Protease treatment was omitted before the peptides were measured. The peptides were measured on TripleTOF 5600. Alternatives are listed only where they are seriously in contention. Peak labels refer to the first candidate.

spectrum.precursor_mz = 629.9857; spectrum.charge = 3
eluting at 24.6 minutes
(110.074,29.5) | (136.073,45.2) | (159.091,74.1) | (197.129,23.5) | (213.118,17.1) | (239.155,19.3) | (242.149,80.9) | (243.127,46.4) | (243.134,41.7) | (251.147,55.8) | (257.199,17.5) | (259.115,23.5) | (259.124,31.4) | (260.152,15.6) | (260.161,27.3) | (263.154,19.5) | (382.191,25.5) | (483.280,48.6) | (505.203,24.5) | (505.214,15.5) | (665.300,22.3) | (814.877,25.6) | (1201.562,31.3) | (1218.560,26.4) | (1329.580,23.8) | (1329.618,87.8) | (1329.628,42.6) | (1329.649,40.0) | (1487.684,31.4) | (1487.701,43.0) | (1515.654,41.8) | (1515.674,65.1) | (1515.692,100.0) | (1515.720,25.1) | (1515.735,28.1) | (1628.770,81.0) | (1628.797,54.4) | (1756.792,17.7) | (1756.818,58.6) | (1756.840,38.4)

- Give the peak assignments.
  110.074 is imm. H, 136.073 is imm. Y, 159.091 is imm. W, 242.149 is y2-H2O+, 243.134 is y2-NH3+, 251.147 is b2+, 260.161 is y2+, 382.191 is b3+, 1201.562 is b10+, 1329.628 is b11+, 1487.701 is a12+, 1515.692 is b12+, 1628.797 is b13+, 1756.840 is b14+

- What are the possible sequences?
  #1 IHMKQVGYEDQWLQL (prob. 99%)